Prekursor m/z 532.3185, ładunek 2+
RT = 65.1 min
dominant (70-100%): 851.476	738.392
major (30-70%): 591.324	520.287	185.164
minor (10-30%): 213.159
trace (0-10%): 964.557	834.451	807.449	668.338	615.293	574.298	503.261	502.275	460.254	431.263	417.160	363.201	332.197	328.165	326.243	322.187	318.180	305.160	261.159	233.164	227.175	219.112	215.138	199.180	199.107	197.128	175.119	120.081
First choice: VILFAPTFR
Probability: 99%
Other possibilities: none
Mods: none | Molecular formula: C53H82N12O11 | Monoisotopic mass: 1062.6226 Da | Precursor mass error: -0.1 ppm
Peak identities: 851.476: y7; 738.392: y6; 185.164: a2; 591.324: y5; 520.287: y4; 213.159: b2; 503.261: y4-NH3; 233.164: int LF-CO; 261.159: int LF; 326.243: b3; 964.557: y8; 120.081: immonium F; 175.119: y1; 332.197: int LFA; 199.180: int IL-CO; 574.298: y5-NH3; 227.175: int IL; 305.160: y2-NH3; 834.451: y7-NH3; 502.275: y4-H2O; 219.112: int FA; 199.107: int PT; 322.187: y2

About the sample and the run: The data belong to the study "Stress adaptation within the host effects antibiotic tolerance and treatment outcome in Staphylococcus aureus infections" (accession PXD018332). Organism: Staphylococcus aureus. Sample conditions: extract: insoluble protein fraction, trypsin digest. Protein cleavage by trypsin. Source instrument: Q Exactive.